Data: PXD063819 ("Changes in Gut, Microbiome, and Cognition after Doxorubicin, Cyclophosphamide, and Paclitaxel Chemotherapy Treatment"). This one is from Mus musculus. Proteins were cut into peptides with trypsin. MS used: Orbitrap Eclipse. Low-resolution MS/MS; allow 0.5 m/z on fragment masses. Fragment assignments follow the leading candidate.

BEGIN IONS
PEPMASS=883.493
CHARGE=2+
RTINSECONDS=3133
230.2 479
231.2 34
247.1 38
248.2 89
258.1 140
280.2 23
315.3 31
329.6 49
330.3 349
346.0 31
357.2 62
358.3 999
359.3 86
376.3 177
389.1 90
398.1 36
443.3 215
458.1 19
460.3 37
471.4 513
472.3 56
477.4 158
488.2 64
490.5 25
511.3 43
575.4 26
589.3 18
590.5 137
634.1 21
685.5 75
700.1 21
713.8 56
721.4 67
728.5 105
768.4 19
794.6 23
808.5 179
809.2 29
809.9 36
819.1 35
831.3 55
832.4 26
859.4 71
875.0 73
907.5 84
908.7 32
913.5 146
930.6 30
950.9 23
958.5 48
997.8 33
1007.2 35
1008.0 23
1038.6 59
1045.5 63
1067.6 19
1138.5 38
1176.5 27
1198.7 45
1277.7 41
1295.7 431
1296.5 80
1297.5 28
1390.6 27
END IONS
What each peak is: y1 = 376.3; y2 = 477.4; y3 = 590.5; y4 = 721.4; y5 = 808.5; y6 = 907.5; y7 = 1038.6; y8 = 1198.7; y9 = 1295.7; b1 = 358.3; b2 = 471.4; b4 = 728.5; b5 = 859.4; b6 = 958.5; b7 = 1045.5; b8 = 1176.5; y2-NH3 = 460.3; y9-H2O = 1277.7; a1 = 330.3; a2 = 443.3; a6 = 930.6; b1 iso1 = 359.3; b2 iso1 = 472.3; y6 iso1 = 908.7; y9 iso1 = 1296.5
First choice: (tmt)-QIPC(cam)MVSMLTK(tmt) [0.99]
Modifications: a TMT 6/10/11-plex tag on the N-terminus, carbamidomethylation on C4 and a TMT 6/10/11-plex tag on K11
Elemental formula: C71[13C]8H138N16[15N]2O20S3
Matched intensity: 66%
Cleavages seen: 10 of 10
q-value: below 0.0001
Taxon: Mus musculus